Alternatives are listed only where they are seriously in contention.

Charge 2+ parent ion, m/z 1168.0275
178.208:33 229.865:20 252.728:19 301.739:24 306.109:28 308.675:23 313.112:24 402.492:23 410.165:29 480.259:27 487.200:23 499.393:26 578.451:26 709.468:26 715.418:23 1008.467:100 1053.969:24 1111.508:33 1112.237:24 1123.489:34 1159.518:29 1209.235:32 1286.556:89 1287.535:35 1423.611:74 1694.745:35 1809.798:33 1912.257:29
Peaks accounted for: {"480.26": "y4", "1008.47": "y9", "1123.49": "y10", "1286.56": "y11", "1423.61": "y12", "1694.75": "y15", "1809.80": "y16", "1053.97": "y19-NH3++", "410.17": "b4-NH3", "1159.52": "p-NH3++"}
ID: NPQSVDGTIHYDGNGYHFTGR (90%)
Modifications: none | Monoisotopic mass: 2334.0414 Da | Bonds covered: 7 of 20 | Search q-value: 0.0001 | From protein: Candidate beta-1,3-glucanase Glycoside hydrolase family 16 (Fjoh_4177, A5FC91) | Protein positions: 171-191 | Species: Flavobacterium johnsoniae | Observed mass: 2334.040 Da

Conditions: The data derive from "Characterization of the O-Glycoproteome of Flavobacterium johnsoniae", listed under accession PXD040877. The sample comes from Flavobacterium johnsoniae UW101. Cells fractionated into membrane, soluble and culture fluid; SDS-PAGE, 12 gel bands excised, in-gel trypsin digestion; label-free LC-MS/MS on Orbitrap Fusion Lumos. Sample details: strain: UW101; extract: SDS-PAGE gel bands, trypsin digest. The digesting enzyme was trypsin. Tandem mass spectra were obtained on Orbitrap Fusion Lumos.